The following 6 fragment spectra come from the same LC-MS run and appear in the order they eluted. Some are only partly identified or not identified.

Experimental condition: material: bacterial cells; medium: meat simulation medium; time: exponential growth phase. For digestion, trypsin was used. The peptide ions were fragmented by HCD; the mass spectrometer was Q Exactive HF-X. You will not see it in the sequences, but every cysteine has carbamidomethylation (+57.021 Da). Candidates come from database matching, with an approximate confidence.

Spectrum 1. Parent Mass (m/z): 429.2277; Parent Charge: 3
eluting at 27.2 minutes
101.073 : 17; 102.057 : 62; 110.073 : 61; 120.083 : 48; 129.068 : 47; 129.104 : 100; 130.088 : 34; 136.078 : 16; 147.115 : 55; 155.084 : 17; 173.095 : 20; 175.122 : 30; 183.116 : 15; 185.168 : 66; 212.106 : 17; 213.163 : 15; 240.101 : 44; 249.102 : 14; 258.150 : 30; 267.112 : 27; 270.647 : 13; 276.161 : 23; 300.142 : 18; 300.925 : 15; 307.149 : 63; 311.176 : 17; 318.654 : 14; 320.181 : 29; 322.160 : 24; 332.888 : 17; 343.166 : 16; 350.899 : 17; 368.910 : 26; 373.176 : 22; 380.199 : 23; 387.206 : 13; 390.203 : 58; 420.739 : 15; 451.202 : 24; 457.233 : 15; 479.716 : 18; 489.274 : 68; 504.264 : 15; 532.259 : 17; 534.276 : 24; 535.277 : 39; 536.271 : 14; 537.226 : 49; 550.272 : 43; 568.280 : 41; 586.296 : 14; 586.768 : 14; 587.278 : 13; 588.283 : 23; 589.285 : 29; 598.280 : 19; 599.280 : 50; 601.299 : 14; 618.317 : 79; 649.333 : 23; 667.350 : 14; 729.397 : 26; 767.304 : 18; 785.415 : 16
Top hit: LEHTSVEVNEK with an M+1 precursor
Assignment confidence: 0.99
Matched peaks:
- 147.115: y1
- 276.161: y2
- 390.203: y3
- 489.274: y4
- 618.317: y5
- 586.296: y10^2+
- 380.199: b3
- 568.280: b5
- 667.350: b6
- 129.104: y1-18
- 130.088: y1-17
- 258.150: y2-18
- 373.176: y3-17
- 550.272: b5-18
- 649.333: b6-18
- 343.166: int(EVN)
- 102.057: immonium E
- 110.073: immonium H

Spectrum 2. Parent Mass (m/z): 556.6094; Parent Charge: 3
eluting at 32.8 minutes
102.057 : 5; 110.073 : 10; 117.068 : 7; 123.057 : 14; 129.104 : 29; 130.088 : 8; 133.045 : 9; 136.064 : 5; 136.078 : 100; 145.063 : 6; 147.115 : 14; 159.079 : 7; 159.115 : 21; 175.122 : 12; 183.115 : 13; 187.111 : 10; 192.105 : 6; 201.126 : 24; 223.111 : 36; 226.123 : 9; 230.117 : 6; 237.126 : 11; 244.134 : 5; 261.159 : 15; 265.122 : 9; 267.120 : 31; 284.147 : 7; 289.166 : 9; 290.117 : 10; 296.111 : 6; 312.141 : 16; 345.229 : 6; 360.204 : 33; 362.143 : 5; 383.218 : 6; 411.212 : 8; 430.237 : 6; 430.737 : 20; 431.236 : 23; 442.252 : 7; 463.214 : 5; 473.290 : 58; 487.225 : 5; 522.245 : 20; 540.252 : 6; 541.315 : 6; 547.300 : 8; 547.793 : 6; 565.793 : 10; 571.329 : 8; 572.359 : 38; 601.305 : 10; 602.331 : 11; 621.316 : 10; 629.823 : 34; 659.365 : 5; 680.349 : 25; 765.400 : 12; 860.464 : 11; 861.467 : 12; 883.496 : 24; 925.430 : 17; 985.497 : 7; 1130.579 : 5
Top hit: GSYTGAAEDRPGLMNK with an M+1 precursor
Assignment confidence: 0.99
Matched peaks:
- 147.115: y1
- 261.159: y2
- 659.365: y6
- 1130.579: y10
- 565.793: y10^2+
- 629.823: y12^2+
- 680.349: y13^2+
- 145.063: b2
- 129.104: y1-18
- 130.088: y1-17
- 244.134: y2-17
- 621.316: y12-17^2+
- 290.117: b3-18
- 117.068: a2
- 230.117: int(TGA)
- 102.057: immonium E
- 136.078: immonium Y

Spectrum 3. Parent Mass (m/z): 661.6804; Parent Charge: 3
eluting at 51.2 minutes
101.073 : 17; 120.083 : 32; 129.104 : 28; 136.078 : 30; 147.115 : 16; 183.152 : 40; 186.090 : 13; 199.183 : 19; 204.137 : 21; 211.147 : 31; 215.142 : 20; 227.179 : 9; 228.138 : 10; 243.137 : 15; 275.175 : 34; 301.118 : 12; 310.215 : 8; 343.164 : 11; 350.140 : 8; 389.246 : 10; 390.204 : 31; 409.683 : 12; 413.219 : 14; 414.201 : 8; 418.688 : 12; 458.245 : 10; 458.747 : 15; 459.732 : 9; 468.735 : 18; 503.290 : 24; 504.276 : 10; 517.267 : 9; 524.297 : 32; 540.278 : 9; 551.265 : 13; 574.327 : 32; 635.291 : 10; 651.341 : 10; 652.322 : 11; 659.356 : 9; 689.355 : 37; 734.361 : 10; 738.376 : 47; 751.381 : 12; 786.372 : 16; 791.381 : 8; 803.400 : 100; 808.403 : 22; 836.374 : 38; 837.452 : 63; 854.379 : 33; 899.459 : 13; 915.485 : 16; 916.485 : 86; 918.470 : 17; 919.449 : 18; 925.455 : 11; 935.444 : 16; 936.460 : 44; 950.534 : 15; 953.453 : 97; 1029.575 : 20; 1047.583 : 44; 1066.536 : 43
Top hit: KYVCDTSVILNDALDAGK with an M+1 precursor
Assignment confidence: 0.98
Matched peaks:
- 147.115: y1
- 204.137: y2
- 275.175: y3
- 390.204: y4
- 503.290: y5
- 574.327: y6
- 689.355: y7
- 803.400: y8
- 916.485: y9
- 458.747: y9^2+
- 1029.575: y10
- 854.379: b7
- 953.453: b8
- 1066.536: b9
- 129.104: y1-18
- 786.372: y8-17
- 899.459: y9-17
- 836.374: b7-18
- 418.688: b7-18^2+
- 935.444: b8-18
- 925.455: a8
- 199.183: int(IL-28)
- 227.179: int(IL)
- 228.138: int(LN)
- 301.118: int(NDA)
- 343.164: int(LND)
- 414.201: int(LNDA)
- 136.078: immonium Y

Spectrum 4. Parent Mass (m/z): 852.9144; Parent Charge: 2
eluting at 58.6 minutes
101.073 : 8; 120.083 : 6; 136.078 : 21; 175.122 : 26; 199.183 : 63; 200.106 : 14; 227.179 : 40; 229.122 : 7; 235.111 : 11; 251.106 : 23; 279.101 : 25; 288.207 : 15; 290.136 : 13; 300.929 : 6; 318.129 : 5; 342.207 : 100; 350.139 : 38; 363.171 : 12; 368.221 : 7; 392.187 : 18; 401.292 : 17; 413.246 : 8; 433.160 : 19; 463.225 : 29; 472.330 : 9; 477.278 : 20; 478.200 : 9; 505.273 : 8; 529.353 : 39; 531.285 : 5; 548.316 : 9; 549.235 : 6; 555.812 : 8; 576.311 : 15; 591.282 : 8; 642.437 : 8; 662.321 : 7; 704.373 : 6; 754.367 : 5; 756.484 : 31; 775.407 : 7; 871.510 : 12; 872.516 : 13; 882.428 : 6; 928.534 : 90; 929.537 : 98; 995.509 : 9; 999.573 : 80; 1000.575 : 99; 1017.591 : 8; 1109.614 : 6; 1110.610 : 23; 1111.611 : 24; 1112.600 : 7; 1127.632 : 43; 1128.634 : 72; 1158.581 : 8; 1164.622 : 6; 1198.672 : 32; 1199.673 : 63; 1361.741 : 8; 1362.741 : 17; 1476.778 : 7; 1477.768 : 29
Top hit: MWDLYLQACAASFK with an M+1 precursor
Assignment confidence: 0.70
Matched peaks:
- 754.367: y7
- 882.428: y8
- 995.509: y9
- 1158.581: y10
- 318.129: b2
- 433.160: b3
- 290.136: a2
- 101.073: immonium Q
- 120.083: immonium F
- 136.078: immonium Y

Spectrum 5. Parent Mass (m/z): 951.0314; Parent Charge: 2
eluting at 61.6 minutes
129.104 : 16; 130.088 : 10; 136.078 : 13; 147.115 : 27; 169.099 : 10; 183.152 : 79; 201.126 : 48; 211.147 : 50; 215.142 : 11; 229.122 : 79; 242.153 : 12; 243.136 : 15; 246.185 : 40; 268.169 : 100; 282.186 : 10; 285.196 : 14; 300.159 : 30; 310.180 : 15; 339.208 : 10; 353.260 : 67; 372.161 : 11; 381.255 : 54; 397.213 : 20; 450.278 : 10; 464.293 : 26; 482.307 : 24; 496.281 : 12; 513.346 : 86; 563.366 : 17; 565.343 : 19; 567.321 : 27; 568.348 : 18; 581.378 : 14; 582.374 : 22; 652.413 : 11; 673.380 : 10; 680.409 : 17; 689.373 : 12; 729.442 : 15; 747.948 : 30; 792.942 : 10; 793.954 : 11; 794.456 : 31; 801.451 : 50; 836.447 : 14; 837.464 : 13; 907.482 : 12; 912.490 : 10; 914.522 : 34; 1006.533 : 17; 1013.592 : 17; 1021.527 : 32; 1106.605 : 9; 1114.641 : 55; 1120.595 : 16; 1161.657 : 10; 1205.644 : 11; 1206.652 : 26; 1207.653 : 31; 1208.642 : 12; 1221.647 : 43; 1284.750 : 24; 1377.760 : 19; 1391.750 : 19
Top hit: not identified

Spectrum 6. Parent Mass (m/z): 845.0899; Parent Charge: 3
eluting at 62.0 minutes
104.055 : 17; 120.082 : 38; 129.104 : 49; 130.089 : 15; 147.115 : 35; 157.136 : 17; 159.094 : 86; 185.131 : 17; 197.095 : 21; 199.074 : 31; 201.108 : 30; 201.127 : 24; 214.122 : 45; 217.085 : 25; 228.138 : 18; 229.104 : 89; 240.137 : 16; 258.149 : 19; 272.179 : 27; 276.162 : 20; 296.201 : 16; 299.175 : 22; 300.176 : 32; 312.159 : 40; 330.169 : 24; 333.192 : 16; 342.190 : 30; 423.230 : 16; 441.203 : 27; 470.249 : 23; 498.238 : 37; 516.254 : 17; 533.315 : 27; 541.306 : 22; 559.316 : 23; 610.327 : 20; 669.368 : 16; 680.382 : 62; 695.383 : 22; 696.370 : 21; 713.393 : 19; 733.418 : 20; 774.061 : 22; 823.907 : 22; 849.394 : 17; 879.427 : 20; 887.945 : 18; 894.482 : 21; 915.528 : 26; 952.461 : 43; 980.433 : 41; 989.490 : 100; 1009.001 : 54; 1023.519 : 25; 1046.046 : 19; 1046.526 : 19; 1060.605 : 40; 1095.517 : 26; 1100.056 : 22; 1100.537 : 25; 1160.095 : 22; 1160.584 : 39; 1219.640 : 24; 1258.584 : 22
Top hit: ESLWLEQFQLYHFDTTAFEK with an M+1 precursor
Assignment confidence: 0.90
Matched peaks:
- 147.115: y1
- 276.162: y2
- 423.230: y3
- 696.370: y6
- 1095.517: y9
- 1258.584: y10
- 823.907: y13^2+
- 887.945: y14^2+
- 952.461: y15^2+
- 1009.001: y16^2+
- 217.085: b2
- 330.169: b3
- 516.254: b4
- 129.104: y1-18
- 130.089: y1-17
- 258.149: y2-18
- 879.427: y14-17^2+
- 199.074: b2-18
- 312.159: b3-18
- 498.238: b4-18
- 120.082: immonium F
- 159.094: immonium W